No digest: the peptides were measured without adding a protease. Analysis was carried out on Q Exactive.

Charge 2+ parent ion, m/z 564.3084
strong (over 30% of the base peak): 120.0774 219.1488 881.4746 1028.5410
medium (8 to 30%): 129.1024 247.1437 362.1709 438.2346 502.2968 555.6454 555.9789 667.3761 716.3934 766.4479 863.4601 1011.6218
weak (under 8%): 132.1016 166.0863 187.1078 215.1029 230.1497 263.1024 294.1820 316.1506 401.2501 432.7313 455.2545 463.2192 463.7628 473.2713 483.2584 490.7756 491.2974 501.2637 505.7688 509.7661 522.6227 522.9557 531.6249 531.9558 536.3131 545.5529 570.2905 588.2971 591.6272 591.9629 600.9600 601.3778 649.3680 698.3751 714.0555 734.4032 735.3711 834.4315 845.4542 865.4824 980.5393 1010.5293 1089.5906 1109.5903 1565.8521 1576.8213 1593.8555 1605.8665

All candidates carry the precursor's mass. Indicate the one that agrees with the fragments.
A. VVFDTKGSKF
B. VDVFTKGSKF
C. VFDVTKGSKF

Selected: C, VFDVTKGSKF. b and y ions that find a matching peak: 6 for A, 7 for B and 10 for C.

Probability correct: 99%
Fragment matches:
* 166.0863 = y1
* 294.1820 = y2
* 438.2346 = y4
* 667.3761 = y6
* 766.4479 = y7
* 881.4746 = y8
* 1028.5410 = y9
* 247.1437 = b2
* 362.1709 = b3
* 834.4315 = b8
* 649.3680 = y6-H2O
* 863.4601 = y8-H2O
* 432.7313 = y8-NH3++
* 1010.5293 = y9-H2O
* 505.7688 = y9-H2O++
* 219.1488 = a2
* 187.1078 = internal DV-CO
* 215.1029 = internal DV
* 230.1497 = internal TK
* 263.1024 = internal FD
* 316.1506 = internal DVT
* 401.2501 = internal KGSK
* 463.2192 = internal FDVT